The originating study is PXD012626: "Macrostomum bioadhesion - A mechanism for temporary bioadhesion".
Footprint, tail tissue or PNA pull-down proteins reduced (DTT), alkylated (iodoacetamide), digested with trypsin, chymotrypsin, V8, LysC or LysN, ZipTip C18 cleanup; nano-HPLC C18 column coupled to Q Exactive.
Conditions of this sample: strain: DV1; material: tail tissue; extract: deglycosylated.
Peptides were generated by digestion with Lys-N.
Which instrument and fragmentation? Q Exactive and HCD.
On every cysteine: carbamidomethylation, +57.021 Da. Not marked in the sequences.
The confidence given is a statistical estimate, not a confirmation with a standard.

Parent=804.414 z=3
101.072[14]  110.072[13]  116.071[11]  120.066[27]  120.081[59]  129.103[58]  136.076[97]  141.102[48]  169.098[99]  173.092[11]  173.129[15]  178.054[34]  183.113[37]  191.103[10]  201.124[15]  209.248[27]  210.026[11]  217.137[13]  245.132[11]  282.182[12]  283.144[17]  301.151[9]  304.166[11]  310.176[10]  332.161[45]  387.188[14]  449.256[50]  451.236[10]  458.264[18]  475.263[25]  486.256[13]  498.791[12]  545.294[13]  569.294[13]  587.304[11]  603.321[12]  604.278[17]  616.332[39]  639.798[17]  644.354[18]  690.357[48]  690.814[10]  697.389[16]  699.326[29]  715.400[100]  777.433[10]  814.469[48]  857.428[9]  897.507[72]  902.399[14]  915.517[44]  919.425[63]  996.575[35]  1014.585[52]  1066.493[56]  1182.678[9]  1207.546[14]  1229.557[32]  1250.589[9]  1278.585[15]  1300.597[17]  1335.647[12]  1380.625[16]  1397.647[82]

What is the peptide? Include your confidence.
#1 KTVTDAVVTVPAYFNDSQRQAT	confident, 99%

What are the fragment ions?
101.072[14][imm. Q]  110.072[13][unassigned]  116.071[11][unassigned]  120.066[27][y1+]  120.081[59][imm. F]  129.103[58][unassigned]  136.076[97][imm. Y]  141.102[48][internal-PA-CO]  169.098[99][internal-PA]  173.092[11][y2-H2O+]  173.129[15][internal-TV-CO]  178.054[34][unassigned]  183.113[37][internal-TV-H2O]  191.103[10][y2+]  201.124[15][internal-TV]  209.248[27][unassigned]  210.026[11][unassigned]  217.137[13][unassigned]  245.132[11][unassigned]  282.182[12][unassigned]  283.144[17][unassigned]  301.151[9][y3-H2O+]  304.166[11][unassigned]  310.176[10][unassigned]  332.161[45][internal-PAY]  387.188[14][internal-VTDA]  449.256[50][b9-H2O++]  451.236[10][unassigned]  458.264[18][b9++]  475.263[25][y4+]  486.256[13][unassigned]  498.791[12][b10-H2O++]  545.294[13][b5+]  569.294[13][unassigned]  587.304[11][unassigned]  603.321[12][y5+]  604.278[17][unassigned]  616.332[39][b6+]  639.798[17][unassigned]  644.354[18][unassigned]  690.357[48][y6+]  690.814[10][y12-NH3++]  697.389[16][b7-H2O+]  699.326[29][y12++]  715.400[100][b7+]  777.433[10][unassigned]  814.469[48][b8+]  857.428[9][unassigned]  897.507[72][b9-H2O+]  902.399[14][y8-NH3+]  915.517[44][b9+]  919.425[63][y8+]  996.575[35][b10-H2O+]  1014.585[52][b10+]  1066.493[56][y9+]  1182.678[9][b12+]  1207.546[14][unassigned]  1229.557[32][y10+]  1250.589[9][unassigned]  1278.585[15][unassigned]  1300.597[17][y11+]  1335.647[12][unassigned]  1380.625[16][y12-NH3+]  1397.647[82][y12+]

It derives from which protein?
Heat shock cognate 71 kDa protein (A0A1I8HDS6), residues 139 to 160; the same sequence is also encoded elsewhere (other genes: 9).

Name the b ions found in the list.
b5, b6, b7, b8, b9, b10 and b12.